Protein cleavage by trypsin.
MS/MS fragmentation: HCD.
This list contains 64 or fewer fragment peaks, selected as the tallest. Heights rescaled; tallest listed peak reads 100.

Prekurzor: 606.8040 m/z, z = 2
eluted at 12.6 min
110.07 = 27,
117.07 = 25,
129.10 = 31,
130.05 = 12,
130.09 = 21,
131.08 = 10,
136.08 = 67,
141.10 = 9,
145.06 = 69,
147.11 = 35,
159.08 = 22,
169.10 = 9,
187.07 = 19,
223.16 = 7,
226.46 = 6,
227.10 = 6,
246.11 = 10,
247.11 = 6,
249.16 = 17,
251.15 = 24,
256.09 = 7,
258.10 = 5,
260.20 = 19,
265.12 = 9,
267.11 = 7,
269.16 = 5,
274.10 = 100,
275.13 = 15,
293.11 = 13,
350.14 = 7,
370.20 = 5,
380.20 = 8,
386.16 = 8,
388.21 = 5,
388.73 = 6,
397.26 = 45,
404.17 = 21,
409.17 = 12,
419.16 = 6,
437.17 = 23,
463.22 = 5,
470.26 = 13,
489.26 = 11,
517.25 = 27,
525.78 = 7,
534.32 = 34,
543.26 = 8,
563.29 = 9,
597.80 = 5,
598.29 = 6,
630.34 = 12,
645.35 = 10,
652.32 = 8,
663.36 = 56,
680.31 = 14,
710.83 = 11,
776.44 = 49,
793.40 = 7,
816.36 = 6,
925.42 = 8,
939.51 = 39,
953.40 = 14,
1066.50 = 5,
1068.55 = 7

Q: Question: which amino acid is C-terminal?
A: Lysine, i.e. K.

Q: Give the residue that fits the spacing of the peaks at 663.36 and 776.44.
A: The separation is 113.08, consistent with leucine or isoleucine (L/I) at residue mass 113.08.

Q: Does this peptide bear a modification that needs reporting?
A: No reportable modification.

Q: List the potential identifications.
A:
- SGEYIEHHLK [high]

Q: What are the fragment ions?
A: 110.07 is Imm-H; 117.07 is a2; 129.10 is y1-H2O; 130.09 is y1-NH3; 136.08 is Imm-Y; 145.06 is b2; 147.11 is y1; 159.08 is int(GE-CO); 187.07 is int(GE); 223.16 is int(HL-CO); 246.11 is a3; 251.15 is int(HL); 256.09 is b3-H2O; 260.20 is y2; 265.12 is int(EY-CO); 267.11 is int(EH); 274.10 is b3; 275.13 is int(HH); 293.11 is int(EY); 350.14 is int(GEY); 380.20 is int(IEH); 386.16 is int(EHH-H2O); 388.21 is int(HHL); 388.73 is y6 2+; 397.26 is y3; 404.17 is int(EHH); 409.17 is a4; 419.16 is b4-H2O; 437.17 is b4; 463.22 is int(GEYI); 470.26 is y7 2+; 517.25 is int(IEHH); 525.78 is y8-H2O 2+; 534.32 is y4; 543.26 is int(YIEH); 563.29 is y9 2+; 597.80 is prec-H2O 2+; 598.29 is prec-NH3 2+; 645.35 is y5-H2O; 663.36 is y5; 776.44 is y6; 816.36 is b7; 939.51 is y7; 1066.50 is b9; 1068.55 is y8

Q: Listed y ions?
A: y1, y2, y3, y4, y5, y6, y7, y8 and y9.

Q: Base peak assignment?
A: m/z 274.10 = b3; the first 3 residues (SGE), charge 1+.